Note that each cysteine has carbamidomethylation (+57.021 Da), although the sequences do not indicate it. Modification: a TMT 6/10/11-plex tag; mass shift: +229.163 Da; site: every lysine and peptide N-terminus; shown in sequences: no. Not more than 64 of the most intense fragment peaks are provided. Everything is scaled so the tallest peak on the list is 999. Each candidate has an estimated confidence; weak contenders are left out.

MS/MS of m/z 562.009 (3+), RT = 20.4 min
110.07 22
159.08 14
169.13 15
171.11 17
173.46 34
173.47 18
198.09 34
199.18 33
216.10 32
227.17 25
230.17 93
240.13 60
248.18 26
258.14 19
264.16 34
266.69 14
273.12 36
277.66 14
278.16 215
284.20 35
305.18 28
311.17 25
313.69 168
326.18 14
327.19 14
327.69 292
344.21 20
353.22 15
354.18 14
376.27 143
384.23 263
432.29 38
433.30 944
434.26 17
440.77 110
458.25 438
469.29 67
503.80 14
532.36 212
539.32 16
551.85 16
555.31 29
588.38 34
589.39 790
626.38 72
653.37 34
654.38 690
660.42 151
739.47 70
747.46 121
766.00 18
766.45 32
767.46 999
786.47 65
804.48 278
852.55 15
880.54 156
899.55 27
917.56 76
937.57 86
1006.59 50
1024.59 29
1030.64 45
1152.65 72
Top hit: NNPVLIGSAGVGK
Estimated probability: 0.99
Other candidates: nothing close
Formula: C69[13C]8H132N18[15N]2O21
Monoisotopic mass: 1683.0085 Da
Share of listed intensity explained: 79%
Cleavages seen: 12 of 12
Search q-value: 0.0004
Protein match: Putative heat shock protein (CTHT_0058070, G0SCQ6)
Residues: 122-134
Neutral mass: 1683.005 Da
Labelled peaks:
110.07 22 none
159.08 14 int(SA)
169.13 15 none
171.11 17 int(IG)
173.46 34 none
173.47 18 none
198.09 34 int(GSA-18)
199.18 33 int(LI-28)
216.10 32 int(GSA)
227.17 25 int(LI)
230.17 93 tag ion
240.13 60 int(IGS-18)
248.18 26 none
258.14 19 int(IGS)
264.16 34 none
266.69 14 y3^2+
273.12 36 int(GSAG)
277.66 14 none
278.16 215 none
284.20 35 int(LIG)
305.18 28 none
311.17 25 int(NPV)
313.69 168 none
326.18 14 none
327.19 14 none
327.69 292 none
344.21 20 b1
353.22 15 none
354.18 14 none
376.27 143 y1
384.23 263 none
432.29 38 none
433.30 944 y2
434.26 17 none
440.77 110 none
458.25 438 b2
469.29 67 none
503.80 14 none
532.36 212 y3
539.32 16 none
551.85 16 none
555.31 29 b3
588.38 34 none
589.39 790 y4
626.38 72 a4
653.37 34 none
654.38 690 b4
660.42 151 y5
739.47 70 a5
747.46 121 y6
766.00 18 none
766.45 32 none
767.46 999 b5
786.47 65 y7-18
804.48 278 y7
852.55 15 a6
880.54 156 b6
899.55 27 y8-18
917.56 76 y8
937.57 86 b7
1006.59 50 b8-18
1024.59 29 b8
1030.64 45 y9
1152.65 72 b10

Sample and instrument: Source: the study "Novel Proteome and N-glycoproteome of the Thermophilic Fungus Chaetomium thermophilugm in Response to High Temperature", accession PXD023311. The sample comes from Thermochaetoides thermophila. Experimental condition: strain: CGMCC 3.17990; material: mycelium; medium: CCM medium; time: 3 days growth; temperature: 30, 50 and 55 °C mixed in one TMT set; fraction: 2. Digestion of the proteins employed trypsin. Instrument = Q Exactive Plus; fragmentation = HCD.